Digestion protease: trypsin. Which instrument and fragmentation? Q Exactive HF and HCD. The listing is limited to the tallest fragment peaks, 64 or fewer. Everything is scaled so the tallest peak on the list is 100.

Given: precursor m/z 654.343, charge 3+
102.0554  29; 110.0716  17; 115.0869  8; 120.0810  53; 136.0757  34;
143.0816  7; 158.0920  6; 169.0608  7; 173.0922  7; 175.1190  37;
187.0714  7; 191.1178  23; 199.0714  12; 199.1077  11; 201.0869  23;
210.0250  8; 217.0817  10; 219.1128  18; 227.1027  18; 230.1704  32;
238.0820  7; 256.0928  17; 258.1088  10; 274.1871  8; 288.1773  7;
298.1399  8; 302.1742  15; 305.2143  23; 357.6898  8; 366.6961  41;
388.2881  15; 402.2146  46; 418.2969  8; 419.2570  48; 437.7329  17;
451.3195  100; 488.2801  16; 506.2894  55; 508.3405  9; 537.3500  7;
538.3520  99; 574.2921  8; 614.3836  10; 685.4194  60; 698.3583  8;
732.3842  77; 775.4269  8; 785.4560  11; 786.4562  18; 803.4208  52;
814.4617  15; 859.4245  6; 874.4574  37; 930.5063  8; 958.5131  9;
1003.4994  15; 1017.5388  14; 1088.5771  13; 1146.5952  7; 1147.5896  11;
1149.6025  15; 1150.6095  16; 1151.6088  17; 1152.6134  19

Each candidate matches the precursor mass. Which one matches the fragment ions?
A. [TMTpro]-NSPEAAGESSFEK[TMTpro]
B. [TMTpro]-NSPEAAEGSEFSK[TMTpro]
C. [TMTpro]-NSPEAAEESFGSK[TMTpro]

[TMTpro]-NSPEAAEGSEFSK[TMTpro] (B). b and y ions matched in the spectrum: 7 for A, 11 for B and 9 for C.

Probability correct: 99%
Ion assignments: 102.0554 is Imm-E, 115.0869 is int(AA-CO), 120.0810 is Imm-F, 143.0816 is int(AA), 169.0608 is int(EG-H2O), 173.0922 is int(EA-CO), 187.0714 is int(EG), 199.0714 is int(SE-H2O), 199.1077 is int(PE-CO), 201.0869 is int(EA), 217.0817 is int(SE), 227.1027 is int(PE), 258.1088 is int(AEG), 298.1399 is int(PEA), 305.2143 is tag ion, 419.2570 is b1, 451.3195 is y1, 488.2801 is b2-H2O, 506.2894 is b2, 538.3520 is y2, 685.4194 is y3, 732.3842 is b4, 775.4269 is a5, 803.4208 is b5, 814.4617 is y4, 874.4574 is b6, 958.5131 is y6, 1003.4994 is b7